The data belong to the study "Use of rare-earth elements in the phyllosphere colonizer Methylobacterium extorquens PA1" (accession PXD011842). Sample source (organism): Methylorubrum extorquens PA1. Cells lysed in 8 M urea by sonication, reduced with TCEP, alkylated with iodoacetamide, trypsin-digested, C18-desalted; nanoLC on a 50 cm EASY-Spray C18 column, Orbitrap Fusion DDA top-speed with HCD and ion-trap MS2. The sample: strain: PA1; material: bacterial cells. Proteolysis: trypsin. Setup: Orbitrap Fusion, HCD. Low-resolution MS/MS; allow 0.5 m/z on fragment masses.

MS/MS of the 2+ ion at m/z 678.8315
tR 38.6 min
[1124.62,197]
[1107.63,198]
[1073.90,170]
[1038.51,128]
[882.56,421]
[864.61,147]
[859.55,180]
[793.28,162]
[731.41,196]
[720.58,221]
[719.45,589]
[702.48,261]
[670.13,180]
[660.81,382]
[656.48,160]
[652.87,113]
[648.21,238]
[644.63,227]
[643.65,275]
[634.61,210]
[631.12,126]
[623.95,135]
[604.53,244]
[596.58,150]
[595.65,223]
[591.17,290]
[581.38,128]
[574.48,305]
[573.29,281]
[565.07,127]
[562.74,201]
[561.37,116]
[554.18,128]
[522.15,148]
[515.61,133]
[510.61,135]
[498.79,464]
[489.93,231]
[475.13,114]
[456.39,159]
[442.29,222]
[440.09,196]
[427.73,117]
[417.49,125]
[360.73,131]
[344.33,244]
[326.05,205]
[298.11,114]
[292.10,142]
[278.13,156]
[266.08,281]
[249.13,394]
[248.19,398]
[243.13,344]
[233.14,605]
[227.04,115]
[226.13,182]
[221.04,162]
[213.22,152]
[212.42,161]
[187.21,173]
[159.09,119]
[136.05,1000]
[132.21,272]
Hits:
- QHPEVGAYNQTI, confident
Mods: none | Share of listed intensity explained: 38% | Backbone bonds with an ion: 8 of 11 | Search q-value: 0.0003 | Order not shown by the fragments: Q1-H2, P3-V5
Ion assignments: y1 = 132.21; y2 = 233.14; b2 = 266.08; b5 = 591.17; b6 = 648.21; b7 = 719.45; b8 = 882.56; b9^2 = 498.79; b10 = 1124.62; b2-H2O = 248.19; b5-H2O = 573.29; b4-NH3 or y4 = 475.13; p-H2O^2 = 670.13; Y immonium = 136.05; b7 iso1 = 720.58